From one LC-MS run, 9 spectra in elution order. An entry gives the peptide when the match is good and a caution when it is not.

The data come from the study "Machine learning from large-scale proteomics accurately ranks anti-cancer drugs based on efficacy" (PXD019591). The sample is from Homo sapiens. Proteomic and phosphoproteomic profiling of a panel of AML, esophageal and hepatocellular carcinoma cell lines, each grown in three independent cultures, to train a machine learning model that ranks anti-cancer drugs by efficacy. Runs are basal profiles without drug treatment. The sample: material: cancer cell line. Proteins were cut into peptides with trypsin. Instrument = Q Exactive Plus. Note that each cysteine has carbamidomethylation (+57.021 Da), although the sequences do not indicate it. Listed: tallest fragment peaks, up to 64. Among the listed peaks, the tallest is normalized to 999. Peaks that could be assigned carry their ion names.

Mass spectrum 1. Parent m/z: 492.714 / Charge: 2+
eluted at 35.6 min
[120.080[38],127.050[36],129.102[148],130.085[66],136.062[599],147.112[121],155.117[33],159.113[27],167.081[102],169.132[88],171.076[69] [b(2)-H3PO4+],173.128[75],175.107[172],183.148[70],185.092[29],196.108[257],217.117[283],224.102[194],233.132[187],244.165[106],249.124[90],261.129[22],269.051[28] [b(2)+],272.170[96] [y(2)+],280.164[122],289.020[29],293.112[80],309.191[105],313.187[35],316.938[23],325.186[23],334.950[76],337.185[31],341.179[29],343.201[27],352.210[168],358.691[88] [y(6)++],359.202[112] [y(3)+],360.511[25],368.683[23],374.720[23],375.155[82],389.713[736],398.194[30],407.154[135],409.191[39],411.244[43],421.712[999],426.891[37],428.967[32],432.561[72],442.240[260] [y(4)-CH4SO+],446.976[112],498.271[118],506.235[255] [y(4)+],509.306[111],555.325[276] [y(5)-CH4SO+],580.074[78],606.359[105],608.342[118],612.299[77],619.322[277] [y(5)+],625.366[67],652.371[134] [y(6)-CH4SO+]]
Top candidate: TS[Phospho]PIM[Oxidation]SPR (confidence 0.65); else T[Phospho]SPIM[Oxidation]SPR (confidence 0.25)
Same sequence; the site is what is uncertain.
Protein match: Nuclear factor of activated T-cells, cytoplasmic 2 (NFATC2, Q13469) | Location: 216-223 | Measured neutral mass: 983.413 Da

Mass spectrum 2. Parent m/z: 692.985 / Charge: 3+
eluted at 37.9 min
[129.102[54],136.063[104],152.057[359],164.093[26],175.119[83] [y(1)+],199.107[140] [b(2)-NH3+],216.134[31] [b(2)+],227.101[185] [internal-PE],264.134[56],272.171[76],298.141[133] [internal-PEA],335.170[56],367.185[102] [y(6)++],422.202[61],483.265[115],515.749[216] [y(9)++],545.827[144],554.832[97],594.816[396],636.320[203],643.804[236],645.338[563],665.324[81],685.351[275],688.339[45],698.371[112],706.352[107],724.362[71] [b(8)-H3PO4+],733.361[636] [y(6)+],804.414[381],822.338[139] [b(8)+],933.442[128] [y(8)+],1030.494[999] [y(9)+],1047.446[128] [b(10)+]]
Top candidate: KSS[Phospho]PPASSPQPEAPTSSWR (confidence 0.50); else KSSPPASS[Phospho]PQPEAPTSSWR (confidence 0.25); else KSSPPAS[Phospho]SPQPEAPTSSWR (confidence 0.10); else KS[Phospho]SPPASSPQPEAPTSSWR (confidence 0.05)
Same sequence; the site is what is uncertain.
Protein match: Isoform GRK6B of G protein-coupled receptor kinase 6 (GRK6, P43250-2) | Location: 571-589 | Measured neutral mass: 2075.933 Da

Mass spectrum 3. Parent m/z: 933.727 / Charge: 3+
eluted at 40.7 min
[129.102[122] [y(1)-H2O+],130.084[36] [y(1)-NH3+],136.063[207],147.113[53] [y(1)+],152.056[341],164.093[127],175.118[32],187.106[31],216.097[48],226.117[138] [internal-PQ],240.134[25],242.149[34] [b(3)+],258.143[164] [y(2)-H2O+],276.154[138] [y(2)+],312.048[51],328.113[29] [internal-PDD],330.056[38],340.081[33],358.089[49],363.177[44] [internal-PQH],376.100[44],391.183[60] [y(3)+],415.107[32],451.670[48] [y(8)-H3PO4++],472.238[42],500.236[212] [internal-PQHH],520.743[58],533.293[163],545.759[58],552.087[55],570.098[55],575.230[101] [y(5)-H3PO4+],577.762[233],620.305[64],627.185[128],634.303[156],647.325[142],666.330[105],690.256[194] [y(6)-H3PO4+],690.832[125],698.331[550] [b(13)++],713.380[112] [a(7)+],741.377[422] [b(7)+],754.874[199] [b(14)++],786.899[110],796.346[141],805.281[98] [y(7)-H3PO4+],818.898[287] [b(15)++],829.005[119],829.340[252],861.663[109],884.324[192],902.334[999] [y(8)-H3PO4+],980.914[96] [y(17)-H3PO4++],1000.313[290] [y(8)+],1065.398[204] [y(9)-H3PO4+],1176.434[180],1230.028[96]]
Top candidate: AGIPQHHPPM[Oxidation]AQNLQYPDDS[Phospho]DDEK (confidence 0.99)
Formula: C115H172N33O45PS | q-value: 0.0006 | Protein match: Nectin-1 (NECTIN1, Q15223) | Location: 403-426 | Measured neutral mass: 2798.159 Da

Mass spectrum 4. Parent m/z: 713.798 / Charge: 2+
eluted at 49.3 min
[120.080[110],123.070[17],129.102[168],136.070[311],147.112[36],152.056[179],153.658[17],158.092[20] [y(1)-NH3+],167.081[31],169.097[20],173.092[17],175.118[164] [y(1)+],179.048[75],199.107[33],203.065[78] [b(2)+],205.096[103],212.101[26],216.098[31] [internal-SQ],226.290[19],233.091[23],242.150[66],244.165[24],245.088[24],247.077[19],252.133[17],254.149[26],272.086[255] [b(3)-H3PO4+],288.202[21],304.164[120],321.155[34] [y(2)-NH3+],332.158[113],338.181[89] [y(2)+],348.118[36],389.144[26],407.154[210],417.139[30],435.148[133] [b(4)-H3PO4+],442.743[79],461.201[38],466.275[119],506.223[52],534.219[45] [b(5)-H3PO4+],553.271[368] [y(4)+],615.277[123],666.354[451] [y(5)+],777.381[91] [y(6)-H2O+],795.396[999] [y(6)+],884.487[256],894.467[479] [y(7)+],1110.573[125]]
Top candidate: SDS[Phospho]YVELSQYR (confidence 0.98)
Formula: C58H88N15O25P | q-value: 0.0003 | Protein match: Nuclear cap-binding protein subunit 2 (NCBP2, P52298) | Location: 11-21 | Measured neutral mass: 1425.581 Da

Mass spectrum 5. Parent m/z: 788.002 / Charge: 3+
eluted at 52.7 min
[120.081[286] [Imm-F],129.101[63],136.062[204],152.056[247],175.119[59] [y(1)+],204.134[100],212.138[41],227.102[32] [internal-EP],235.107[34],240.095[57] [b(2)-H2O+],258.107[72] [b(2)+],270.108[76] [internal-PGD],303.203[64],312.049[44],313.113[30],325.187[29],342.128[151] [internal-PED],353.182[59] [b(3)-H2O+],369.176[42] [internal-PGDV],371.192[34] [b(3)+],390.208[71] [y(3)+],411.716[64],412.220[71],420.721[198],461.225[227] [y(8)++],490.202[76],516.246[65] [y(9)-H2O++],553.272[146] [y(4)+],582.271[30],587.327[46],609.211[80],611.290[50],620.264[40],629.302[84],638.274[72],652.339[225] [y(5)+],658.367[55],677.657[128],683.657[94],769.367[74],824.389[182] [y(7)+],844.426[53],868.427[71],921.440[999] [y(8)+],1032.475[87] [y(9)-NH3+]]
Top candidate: EQISS[Phospho]EPEDFAQPGDVYSQR (confidence 0.55); else EQIS[Phospho]SEPEDFAQPGDVYSQR (confidence 0.30)
Same sequence; the site is what is uncertain.
Protein match: Zinc finger protein 407 (ZNF407, Q9C0G0) | Location: 990-1009 | Measured neutral mass: 2360.984 Da

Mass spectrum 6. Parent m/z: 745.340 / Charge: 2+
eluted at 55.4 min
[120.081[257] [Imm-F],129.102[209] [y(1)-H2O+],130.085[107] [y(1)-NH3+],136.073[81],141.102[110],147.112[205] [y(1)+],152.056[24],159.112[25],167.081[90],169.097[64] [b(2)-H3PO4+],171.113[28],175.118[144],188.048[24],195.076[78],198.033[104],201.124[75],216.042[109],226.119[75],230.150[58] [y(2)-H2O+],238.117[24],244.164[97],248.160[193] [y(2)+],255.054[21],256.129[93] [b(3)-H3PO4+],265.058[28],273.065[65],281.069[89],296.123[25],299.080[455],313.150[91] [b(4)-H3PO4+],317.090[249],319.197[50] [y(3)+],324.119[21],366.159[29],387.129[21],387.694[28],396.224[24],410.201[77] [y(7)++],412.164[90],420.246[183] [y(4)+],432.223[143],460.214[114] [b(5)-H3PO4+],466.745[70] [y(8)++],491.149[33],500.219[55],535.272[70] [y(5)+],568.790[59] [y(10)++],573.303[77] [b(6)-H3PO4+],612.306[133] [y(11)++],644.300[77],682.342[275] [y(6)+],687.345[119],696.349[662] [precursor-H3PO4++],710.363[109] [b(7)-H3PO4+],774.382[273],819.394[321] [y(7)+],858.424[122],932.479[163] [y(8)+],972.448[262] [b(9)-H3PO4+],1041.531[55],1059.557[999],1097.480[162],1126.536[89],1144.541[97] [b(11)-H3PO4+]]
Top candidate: S[Phospho]VSGFLHFDTATK (confidence 0.98)
Formula: C64H97N16O23P | Protein match: Nuclear pore complex protein Nup205 (NUP205, Q92621) | Location: 1165-1177 | Measured neutral mass: 1488.665 Da

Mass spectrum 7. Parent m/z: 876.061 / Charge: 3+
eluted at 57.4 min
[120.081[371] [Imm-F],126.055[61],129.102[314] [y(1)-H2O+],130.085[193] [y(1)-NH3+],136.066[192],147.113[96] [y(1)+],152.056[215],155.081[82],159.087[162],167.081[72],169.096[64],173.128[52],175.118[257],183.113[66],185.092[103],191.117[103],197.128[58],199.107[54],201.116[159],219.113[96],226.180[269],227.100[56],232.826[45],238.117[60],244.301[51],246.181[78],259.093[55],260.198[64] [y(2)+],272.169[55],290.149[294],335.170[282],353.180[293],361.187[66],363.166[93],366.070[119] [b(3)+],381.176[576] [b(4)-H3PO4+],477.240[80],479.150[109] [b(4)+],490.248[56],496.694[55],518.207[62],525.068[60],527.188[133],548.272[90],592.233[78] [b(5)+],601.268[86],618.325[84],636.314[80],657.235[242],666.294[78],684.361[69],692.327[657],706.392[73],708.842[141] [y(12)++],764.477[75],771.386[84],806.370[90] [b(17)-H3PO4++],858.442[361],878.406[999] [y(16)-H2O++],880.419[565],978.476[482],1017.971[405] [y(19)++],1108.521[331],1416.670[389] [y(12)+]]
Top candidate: [Gln->pyro-Glu]-QSS[Phospho]LLSSSGAQTPGAHHFMSEYLK (confidence 0.65); else [Gln->pyro-Glu]-QS[Phospho]SLLSSSGAQTPGAHHFMSEYLK (confidence 0.25)
Same sequence; the site is what is uncertain.
Protein match: Mediator of RNA polymerase II transcription subunit 26 (MED26, O95402) | Location: 493-516 | Measured neutral mass: 2625.161 Da

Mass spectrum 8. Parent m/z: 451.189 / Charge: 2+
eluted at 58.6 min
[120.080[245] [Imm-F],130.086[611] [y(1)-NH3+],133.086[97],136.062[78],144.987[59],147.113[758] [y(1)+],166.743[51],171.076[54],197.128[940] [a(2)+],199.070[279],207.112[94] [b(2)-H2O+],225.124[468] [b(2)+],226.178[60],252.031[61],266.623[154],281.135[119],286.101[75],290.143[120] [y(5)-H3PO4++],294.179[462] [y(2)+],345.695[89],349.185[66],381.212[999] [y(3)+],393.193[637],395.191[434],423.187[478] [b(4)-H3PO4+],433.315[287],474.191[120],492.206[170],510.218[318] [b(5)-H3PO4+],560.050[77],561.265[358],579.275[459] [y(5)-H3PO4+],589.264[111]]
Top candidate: [Gln->pyro-Glu]-QLS[Phospho]ESFK (confidence 0.98)
Formula: C37H57N8O16P | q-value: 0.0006 | Protein match: FACT complex subunit SSRP1 (SSRP1, Q08945) | Location: 655-661 | Measured neutral mass: 900.363 Da

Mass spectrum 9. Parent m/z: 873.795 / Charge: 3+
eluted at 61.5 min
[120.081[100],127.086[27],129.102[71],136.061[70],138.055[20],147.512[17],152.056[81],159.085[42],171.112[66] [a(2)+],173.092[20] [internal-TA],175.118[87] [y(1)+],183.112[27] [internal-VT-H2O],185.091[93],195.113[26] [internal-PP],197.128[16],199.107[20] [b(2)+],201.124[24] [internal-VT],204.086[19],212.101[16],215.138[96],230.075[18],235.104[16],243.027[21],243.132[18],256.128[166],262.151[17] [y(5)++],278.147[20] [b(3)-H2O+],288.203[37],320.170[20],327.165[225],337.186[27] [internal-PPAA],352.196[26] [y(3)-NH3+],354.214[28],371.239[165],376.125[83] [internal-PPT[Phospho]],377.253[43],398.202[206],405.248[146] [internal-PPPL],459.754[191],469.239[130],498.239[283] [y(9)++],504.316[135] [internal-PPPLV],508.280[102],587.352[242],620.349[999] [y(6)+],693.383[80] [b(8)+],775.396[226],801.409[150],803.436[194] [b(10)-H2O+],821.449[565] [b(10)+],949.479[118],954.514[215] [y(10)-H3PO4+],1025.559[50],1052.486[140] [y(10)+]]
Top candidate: TPPAAAALGAPPPLVTAAGPPT[Phospho]PPGPPR (confidence 0.90)
Formula: C117H188N31O35P | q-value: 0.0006 | Protein match: Fibrosin-1-like protein (FBRSL1, Q9HCM7) | Location: 989-1016 | Measured neutral mass: 2618.363 Da